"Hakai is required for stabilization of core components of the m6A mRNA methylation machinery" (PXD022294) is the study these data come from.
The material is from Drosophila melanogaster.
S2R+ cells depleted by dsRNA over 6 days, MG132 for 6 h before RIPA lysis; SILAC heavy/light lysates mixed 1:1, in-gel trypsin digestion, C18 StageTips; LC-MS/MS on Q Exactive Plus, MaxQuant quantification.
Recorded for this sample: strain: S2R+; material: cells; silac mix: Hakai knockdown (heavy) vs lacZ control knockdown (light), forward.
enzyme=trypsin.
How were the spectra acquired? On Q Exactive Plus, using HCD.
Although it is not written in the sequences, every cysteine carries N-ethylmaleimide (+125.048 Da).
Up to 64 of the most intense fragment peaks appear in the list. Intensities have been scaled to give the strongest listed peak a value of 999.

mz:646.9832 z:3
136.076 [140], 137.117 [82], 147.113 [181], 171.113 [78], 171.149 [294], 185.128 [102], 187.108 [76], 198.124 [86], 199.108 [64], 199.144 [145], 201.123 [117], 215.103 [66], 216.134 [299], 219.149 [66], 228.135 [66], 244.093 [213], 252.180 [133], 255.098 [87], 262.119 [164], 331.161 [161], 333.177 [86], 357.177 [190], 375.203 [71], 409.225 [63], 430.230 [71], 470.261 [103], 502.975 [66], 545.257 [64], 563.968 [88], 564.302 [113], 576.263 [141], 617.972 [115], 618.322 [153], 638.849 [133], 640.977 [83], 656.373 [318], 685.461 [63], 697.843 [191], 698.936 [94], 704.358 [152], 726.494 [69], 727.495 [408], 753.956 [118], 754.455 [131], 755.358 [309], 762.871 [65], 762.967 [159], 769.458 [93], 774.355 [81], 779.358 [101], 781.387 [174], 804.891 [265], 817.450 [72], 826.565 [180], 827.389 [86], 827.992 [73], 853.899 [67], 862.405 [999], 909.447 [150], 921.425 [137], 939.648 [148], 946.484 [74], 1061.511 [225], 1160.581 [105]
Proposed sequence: SKDVDSFVDQ[+0.9840]LKNEGEK - 0.99
Elemental formula: C82H131N21O33 | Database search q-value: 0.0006 | Precursor neutral mass: 1937.928 Da | Order not shown by the fragments: S6-F7, N13-E14, G15-E16
Peak identities: y1 at 147.113; y3 at 333.177; y5 at 576.263; y6 at 704.358; y7 2+ at 409.225; y8 at 946.484; y9 at 1061.511; y10 at 1160.581; y12 2+ at 697.843; y13 2+ at 755.358; y14 2+ at 804.891; y15 2+ at 862.405; y16 3+ at 617.972; b2 at 216.134; b3 at 331.161; b4 at 430.230; b5 at 545.257; b7 at 779.358; y15-NH3 2+ at 853.899; b2-H2O at 198.124; b2-NH3 at 199.108; precursor-H2O 3+ at 640.977; int DV-CO at 187.108; int DV at 215.103; int NE at 244.093